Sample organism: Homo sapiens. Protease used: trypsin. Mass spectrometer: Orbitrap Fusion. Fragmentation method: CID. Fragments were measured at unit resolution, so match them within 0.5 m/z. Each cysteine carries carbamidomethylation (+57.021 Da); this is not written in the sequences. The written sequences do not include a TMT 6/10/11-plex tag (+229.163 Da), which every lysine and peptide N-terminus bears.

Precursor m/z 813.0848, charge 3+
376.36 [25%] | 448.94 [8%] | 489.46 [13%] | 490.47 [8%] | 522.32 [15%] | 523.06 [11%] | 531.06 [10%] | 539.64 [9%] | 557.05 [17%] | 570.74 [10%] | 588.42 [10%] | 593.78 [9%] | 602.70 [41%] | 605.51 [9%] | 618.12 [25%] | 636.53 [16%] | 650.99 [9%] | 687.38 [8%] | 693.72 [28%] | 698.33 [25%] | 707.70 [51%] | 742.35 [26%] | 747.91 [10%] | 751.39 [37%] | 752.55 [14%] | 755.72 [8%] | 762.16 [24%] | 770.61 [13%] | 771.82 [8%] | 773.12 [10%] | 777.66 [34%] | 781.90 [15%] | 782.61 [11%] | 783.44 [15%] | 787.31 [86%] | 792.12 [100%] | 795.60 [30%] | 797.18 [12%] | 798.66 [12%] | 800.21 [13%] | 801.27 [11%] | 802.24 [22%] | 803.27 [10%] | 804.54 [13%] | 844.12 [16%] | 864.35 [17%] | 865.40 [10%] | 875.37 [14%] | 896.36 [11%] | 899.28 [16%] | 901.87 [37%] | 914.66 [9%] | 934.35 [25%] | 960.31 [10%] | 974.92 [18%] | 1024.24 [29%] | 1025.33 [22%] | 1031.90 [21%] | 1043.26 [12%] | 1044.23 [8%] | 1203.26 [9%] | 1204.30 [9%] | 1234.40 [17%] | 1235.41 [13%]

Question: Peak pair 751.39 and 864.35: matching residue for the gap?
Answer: The residue matching the gap of 112.96 is leucine or isoleucine (L/I), residue mass 113.08.

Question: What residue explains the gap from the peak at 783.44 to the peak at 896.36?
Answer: With a residue mass of 113.08, leucine or isoleucine (L/I) matches the gap of 112.92.

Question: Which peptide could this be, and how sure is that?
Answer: SLHSELM[Oxidation]CPICLDM[Oxidation]LK
Probability correct: 99%

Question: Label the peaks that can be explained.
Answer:
y1 or y4++	376.36
b6++	448.94
y2	489.46
b7++	522.32
b8++	602.70
b9++	650.99
b10-H2O++ or y9++	698.33
b10++ or y15+++	707.70
y4	751.39
y4 M+1	752.55
b5	783.44
b11++	787.31
b12++	844.12
y5	864.35
y5 M+1	865.40
b6	896.36
b13++	901.87
b14++	974.92
b7	1043.26
b7 M+1	1044.23
y8	1234.40
y8 M+1	1235.41

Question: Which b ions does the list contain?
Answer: b5, b6, b7, b8, b9, b11, b12, b13 and b14.

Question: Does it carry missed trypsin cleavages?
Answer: Missed cleavages: none.

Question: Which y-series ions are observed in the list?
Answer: y2, y4, y5 and y8.

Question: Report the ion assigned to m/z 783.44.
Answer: The ion b5 gives the peak at m/z 783.44; it corresponds to the first 5 residues (SLHSE), charge 1+.